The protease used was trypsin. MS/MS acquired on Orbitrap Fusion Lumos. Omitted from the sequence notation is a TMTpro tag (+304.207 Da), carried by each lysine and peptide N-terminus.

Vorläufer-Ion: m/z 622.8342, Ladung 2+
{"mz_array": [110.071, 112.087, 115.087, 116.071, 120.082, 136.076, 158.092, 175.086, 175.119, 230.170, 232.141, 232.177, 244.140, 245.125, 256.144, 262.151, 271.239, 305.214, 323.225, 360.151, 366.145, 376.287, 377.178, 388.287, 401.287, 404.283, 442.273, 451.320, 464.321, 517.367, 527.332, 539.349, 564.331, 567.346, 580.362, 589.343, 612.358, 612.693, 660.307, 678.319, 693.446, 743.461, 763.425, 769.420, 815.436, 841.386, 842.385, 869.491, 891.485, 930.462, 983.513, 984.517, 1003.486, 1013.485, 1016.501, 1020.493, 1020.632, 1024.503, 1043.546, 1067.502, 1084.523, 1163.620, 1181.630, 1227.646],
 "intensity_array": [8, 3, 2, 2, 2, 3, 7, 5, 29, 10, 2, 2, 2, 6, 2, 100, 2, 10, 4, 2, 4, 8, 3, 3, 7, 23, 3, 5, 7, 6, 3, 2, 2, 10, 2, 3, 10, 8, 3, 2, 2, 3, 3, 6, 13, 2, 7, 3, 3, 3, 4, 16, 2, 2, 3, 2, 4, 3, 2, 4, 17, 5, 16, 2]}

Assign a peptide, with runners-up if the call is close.
1. VYW[+15.9949]VDSR - 90%

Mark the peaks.
  112.087 imm R-NH3
  136.076 imm Y
  158.092 y1-NH3
  175.119 y1
  244.140 y2-H2O
  245.125 y2-NH3
  262.151 y2
  305.214 cleaved tag
  360.151 y3-NH3
  366.145 int(YW[+15.9949])
  376.287 a1
  377.178 y3
  404.283 b1
  539.349 a2
  567.346 b2
  660.307 y5-H2O
  678.319 y5
  769.420 b3
  841.386 y6
  983.513 b5

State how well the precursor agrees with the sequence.
We calculate m/z 622.8334, so the error is +1.3 ppm.

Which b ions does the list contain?
b1, b2, b3 and b5.

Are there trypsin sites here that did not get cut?
The peptide contains none.